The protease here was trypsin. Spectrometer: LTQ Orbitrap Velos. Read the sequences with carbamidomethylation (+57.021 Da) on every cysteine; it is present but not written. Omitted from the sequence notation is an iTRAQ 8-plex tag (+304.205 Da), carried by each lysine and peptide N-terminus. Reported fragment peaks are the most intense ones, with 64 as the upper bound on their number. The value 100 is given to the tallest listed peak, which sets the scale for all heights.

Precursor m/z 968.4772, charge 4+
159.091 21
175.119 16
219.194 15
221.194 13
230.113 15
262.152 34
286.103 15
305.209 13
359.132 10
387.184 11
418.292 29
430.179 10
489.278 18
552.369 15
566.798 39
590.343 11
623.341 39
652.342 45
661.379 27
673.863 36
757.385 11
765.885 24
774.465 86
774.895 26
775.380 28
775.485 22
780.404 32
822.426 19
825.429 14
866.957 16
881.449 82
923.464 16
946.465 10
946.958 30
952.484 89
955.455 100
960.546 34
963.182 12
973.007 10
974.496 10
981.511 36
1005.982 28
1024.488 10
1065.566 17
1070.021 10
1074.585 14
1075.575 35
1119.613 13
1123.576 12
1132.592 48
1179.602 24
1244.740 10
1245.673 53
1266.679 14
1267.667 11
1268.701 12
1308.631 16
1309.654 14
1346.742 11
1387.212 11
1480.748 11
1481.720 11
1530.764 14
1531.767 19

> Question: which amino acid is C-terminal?
R (arginine).

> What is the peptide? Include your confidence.
* LGDALWDGLTDSLAQTPM(+15.99)GQTAENLATQYNISR (prob. 99%)

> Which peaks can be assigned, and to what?
159.091 → imm. W
175.119 → y1
230.113 → int. QT
262.152 → y2
359.132 → int. WDG
418.292 → b1
430.179 → int. PM(+15.99)GQ
489.278 → y4
590.343 → b3
652.342 → y5
661.379 → b4
774.465 → b5
780.404 → y6
881.449 → y7
923.464 → y17-CH4SO++
946.465 → y17-H2O++
946.958 → y17-NH3++
952.484 → y8
955.455 → y17++
960.546 → b6
1005.982 → y18++
1065.566 → y9
1070.021 → y19++
1075.575 → b7
1132.592 → b8
1179.602 → y10
1245.673 → b9
1346.742 → b10
1480.748 → y13
1530.764 → b12-H2O
1531.767 → b12-H2O isotope

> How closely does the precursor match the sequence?
The m/z calculates to 968.4835, so the error is -6.5 ppm.

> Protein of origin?
Thiolase N-terminal domain-containing protein (PTTT1_LOCUS10788, A0A8J9X0C4), residues 149 to 181.

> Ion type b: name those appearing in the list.
b1, b3, b4, b5, b6, b7, b8, b9 and b10.